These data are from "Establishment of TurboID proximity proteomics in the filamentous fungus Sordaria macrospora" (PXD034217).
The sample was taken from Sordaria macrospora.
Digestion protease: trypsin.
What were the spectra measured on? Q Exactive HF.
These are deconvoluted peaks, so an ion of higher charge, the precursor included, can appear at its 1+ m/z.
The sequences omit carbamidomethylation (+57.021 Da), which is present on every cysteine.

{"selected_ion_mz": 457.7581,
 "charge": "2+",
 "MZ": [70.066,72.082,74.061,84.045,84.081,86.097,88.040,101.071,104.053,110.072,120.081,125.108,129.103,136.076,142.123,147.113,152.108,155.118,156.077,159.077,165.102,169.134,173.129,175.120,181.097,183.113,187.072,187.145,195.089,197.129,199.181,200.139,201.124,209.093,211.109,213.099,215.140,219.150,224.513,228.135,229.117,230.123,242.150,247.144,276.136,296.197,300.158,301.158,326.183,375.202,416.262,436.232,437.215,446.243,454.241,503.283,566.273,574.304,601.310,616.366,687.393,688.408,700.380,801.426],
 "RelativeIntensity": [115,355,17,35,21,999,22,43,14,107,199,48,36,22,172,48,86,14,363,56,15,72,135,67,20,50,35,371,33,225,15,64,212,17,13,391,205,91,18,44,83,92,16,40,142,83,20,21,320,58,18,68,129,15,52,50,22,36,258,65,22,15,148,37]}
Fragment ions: immonium V (72.082), immonium T (74.061), immonium Q-NH3 (84.045), immonium L/I (86.097), immonium Q (101.071), immonium H (110.072), immonium F (120.081), y1 (156.077), int. TV-CO (173.129), int. TV-H2O (183.113), a2 (187.145), y2-H2O (195.089), b2-H2O (197.129), int. TV (201.124), y2 (213.099), b2 (215.140), int. VF-CO (219.150), int. QL (242.150), int. VF (247.144), int. FQ (276.136), b3-H2O (296.197), y5++ (301.158), y3 (326.183), int. VFQ (375.202), y4-H2O (436.232), y4-NH3 (437.215), int. FQLG (446.243), y4 (454.241), y5 (601.310), y6 (700.380), y7 (801.426)
Peptide: LTVFQLGH (prob. 99%)
Mods: none | Error: -0.6 ppm | Intensity explained: 78% | Backbone bonds with an ion: 7 of 7 | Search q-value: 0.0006 | Species: Sordaria macrospora | Observed mass: 913.502 Da | Specificity: one end was not made by the enzyme